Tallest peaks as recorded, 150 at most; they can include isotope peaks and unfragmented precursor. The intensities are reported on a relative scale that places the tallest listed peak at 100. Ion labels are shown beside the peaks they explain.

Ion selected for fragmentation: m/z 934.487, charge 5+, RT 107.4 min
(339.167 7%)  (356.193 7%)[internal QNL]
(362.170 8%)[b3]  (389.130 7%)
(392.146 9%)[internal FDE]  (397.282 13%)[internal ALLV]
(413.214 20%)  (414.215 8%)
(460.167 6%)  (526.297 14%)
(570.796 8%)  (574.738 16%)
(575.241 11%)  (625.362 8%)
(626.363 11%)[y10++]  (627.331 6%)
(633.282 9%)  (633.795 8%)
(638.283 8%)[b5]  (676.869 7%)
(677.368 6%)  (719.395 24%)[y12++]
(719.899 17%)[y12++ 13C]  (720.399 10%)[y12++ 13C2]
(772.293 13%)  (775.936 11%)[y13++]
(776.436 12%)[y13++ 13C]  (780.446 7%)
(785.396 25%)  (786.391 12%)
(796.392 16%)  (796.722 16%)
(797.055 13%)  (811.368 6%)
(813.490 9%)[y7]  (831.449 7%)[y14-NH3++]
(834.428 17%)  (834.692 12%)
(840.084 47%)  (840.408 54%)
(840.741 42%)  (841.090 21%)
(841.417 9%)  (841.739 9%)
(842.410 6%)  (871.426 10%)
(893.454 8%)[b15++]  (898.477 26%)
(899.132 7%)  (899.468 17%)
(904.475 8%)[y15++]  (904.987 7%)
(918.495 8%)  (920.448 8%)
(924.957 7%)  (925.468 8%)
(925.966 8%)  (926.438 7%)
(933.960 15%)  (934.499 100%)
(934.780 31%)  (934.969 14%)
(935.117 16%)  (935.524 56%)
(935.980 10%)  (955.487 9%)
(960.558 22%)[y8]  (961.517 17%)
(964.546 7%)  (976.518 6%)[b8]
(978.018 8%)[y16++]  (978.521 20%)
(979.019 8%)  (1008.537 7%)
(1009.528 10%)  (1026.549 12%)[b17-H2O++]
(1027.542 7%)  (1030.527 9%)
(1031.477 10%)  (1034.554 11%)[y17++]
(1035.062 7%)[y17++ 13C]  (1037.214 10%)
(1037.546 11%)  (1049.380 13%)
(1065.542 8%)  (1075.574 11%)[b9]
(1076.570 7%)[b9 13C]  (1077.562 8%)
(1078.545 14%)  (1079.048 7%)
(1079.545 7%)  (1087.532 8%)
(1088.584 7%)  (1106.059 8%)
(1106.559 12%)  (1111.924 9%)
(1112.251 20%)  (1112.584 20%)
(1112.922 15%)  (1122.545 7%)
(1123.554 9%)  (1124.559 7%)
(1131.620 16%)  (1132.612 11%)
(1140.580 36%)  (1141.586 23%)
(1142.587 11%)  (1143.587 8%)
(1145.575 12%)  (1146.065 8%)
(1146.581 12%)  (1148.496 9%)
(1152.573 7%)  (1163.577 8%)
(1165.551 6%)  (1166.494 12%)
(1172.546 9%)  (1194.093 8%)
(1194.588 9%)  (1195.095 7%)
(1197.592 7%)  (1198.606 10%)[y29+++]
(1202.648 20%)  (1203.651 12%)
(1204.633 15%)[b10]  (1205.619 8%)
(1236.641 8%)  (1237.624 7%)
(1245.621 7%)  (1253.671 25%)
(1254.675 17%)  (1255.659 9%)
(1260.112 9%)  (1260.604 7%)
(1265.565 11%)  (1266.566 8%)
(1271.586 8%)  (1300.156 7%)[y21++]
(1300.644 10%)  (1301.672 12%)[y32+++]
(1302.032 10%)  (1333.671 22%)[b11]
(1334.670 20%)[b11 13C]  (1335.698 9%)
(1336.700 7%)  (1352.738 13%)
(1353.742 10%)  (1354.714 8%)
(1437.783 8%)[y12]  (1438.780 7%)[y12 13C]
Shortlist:
  VFDEFKPLVEEPQNLIK[+43.0058]QNC[+57.0215]ELFEQLGEYKFQNALLVR | 0.40
Neutral mass: 4667.399 Da

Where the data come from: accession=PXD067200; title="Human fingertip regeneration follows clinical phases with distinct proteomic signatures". Sample: Homo sapiens. Proteins were cut into peptides with trypsin. The mass spectrometer used for acquisition was Q Exactive HF.